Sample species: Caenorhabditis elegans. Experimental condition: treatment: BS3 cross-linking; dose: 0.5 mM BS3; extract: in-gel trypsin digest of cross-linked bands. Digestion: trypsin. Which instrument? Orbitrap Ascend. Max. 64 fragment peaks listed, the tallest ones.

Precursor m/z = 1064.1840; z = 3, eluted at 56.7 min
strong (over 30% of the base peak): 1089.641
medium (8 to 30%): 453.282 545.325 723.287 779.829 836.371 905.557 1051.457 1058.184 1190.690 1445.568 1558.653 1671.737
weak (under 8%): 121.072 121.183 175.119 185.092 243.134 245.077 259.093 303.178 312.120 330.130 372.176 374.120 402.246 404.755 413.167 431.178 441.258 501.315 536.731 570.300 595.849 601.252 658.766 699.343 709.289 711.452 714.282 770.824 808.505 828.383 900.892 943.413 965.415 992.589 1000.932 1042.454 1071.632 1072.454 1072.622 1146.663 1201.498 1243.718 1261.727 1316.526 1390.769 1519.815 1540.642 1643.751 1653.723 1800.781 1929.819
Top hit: [Carbamidomethyl]-RQVEEEDEEDELIEEATPSPPPIVVQR
Chance of being right: 0.15
Next best: RQVE[Carbamidomethyl]EEDEEDELIEEATPSPPPIVVQR - 0.15
Precursor neutral mass: 3189.530 Da
What each peak is for the leading candidate:
ion	m/z
y1	175.119
PS internal	185.092
EL internal	243.134
ED internal	245.077
EE internal	259.093
y2	303.178
EEA-H2O internal	312.120
EEA internal	330.130
IEE internal	372.176
EED internal	374.120
y3	402.246
y7++	404.755
EEAT internal	431.178
b3	441.258
y8++	453.282
y4	501.315
b8++	536.731
y10++	545.325
b4	570.300
y11++	595.849
b9++	601.252
b10++	658.766
b5	699.343
y6	711.452
b11-H2O++	714.282
b11++	723.287
b12-H2O++	770.824
b12++	779.829
y7	808.505
b6	828.383
b13++	836.371
b14++	900.892
y8	905.557
b7	943.413
b15++	965.415
y9	992.589
b16++	1000.932
b17-H2O++	1042.454
b17++	1051.457
precursor-H2O+++	1058.184
y10-H2O	1071.632
b8	1072.454
y10-NH3	1072.622
y10	1089.641
y11	1190.690
b9	1201.498
y12-H2O	1243.718
y12	1261.727
b10	1316.526
y13	1390.769
b11	1445.568
y14	1519.815
b12-H2O	1540.642
b12	1558.653
a13	1643.751
b13-H2O	1653.723
b13	1671.737
b14	1800.781
b15	1929.819